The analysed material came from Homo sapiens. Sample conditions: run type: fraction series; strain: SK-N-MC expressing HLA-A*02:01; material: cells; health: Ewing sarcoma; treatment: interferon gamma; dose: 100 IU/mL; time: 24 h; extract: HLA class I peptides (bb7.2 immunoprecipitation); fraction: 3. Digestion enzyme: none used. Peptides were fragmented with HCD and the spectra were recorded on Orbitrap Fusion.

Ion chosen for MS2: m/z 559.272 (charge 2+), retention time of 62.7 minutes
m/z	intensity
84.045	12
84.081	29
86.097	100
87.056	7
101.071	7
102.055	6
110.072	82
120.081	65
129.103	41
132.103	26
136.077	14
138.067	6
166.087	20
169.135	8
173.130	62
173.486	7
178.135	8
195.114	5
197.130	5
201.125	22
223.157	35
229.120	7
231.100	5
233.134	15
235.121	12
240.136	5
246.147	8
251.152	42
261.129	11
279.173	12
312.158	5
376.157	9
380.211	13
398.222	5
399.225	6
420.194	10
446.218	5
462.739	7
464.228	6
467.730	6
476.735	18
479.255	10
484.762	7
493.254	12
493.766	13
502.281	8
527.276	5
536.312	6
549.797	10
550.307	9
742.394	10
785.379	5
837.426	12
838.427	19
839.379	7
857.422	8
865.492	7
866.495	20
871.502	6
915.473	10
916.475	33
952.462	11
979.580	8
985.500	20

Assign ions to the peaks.
| m/z | ion |
|---|---|
| 86.097 | imm(L/I) |
| 110.072 | imm(H) |
| 120.081 | imm(F) |
| 166.087 | y1 |
| 476.735 | b8²⁺ |
| 233.134 | a2 |
| 279.173 | y2 |
| 84.045 | imm(Q-NH3) |
| 261.129 | b2 |
| 952.462 | b8 |
| 742.394 | y6 |
| 420.194 | b7²⁺ |
| 376.157 | b3 |
| 857.422 | y7 |
| 839.379 | b7 |
| 101.071 | imm(Q) |
| 467.730 | b8-H2O²⁺ |
| 464.228 | int(PHQT) |
| 312.158 | b3-CH4SO |
| 527.276 | prec-CH4SO²⁺ |
| 197.130 | b2-CH4SO |

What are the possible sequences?
M(ox)LDPHQTLF - 99%

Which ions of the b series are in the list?
b2, b3, b7 and b8.

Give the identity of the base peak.
The identity of the m/z 86.097 peak is imm(L/I): the immonium ion of leucine or isoleucine.

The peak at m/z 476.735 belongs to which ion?
The peak at m/z 476.735 is b8²⁺: the first 8 residues (MLDPHQTL), charge 2+.